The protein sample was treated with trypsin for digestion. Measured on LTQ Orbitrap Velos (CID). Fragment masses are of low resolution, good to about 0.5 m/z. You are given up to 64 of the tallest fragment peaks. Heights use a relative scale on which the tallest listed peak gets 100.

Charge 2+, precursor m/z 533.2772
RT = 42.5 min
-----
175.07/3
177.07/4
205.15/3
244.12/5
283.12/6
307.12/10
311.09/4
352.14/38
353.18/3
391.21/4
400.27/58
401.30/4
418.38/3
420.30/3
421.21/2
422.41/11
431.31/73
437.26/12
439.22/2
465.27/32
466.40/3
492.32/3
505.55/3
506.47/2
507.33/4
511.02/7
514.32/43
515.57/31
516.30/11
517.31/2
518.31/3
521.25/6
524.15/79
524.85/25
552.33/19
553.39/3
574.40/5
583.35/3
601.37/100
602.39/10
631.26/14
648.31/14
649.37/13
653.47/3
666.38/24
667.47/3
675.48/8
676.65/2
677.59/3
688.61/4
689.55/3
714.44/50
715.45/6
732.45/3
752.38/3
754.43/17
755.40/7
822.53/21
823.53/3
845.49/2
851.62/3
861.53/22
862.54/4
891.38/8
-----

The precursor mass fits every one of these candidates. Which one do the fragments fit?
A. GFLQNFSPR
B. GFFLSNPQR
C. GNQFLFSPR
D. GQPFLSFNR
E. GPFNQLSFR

Candidate B, GFFLSNPQR. Match counts for b and y ions: 7 for A, 13 for B, 3 for C, 3 for D and 2 for E.

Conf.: 99%
Fragment annotation:
ion	m/z
y1	175.07
a2	177.07
b2	205.15
b3	352.14
b3 isotope	353.18
y3	400.27
y3 isotope	401.30
y7-H2O++	422.41
y7++	431.31
a4	437.26
b4	465.27
b4 isotope	466.40
y4	514.32
precursor-H2O++	524.15
b5	552.33
b5 isotope	553.39
y5-H2O	583.35
y5	601.37
y5 isotope	602.39
b6-H2O	648.31
b6	666.38
b6 isotope	667.47
y6	714.44
y6 isotope	715.45
y7	861.53
y7 isotope	862.54
b8	891.38